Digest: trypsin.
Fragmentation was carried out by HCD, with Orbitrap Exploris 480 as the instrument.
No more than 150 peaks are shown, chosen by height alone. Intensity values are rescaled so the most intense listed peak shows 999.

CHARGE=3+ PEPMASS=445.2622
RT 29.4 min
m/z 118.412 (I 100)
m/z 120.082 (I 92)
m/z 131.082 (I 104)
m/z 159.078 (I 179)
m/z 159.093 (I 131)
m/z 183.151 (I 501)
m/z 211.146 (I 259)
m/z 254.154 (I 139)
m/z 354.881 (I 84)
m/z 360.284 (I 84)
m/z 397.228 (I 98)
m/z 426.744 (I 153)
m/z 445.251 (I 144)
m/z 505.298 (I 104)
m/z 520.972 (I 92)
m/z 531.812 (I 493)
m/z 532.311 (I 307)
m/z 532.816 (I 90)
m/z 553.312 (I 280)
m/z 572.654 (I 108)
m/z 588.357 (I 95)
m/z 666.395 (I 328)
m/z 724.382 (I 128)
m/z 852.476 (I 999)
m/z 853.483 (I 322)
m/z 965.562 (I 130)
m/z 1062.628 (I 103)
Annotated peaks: 553.312 y4, 666.395 y5, 852.476 y6, 426.744 y6(2+), 965.562 y7, 1062.628 y8, 531.812 y8(2+), 588.357 y9(2+), 159.078 b2, 254.154 b3-18, 131.082 a2, 183.151 int LP-28, 211.146 int LP, 397.228 int PIW, 159.093 W immonium, 532.311 y8(2+) 13C, 532.816 y8(2+) 13C2, 853.483 y6 13C
Candidate sequences: {"ASLPIWLSYRK": "99%"}
Precursor mass error: +7.0 ppm; Share of listed intensity explained: 83%; Bond coverage: 6 of 10; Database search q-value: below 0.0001; Measured neutral mass: 1332.765 Da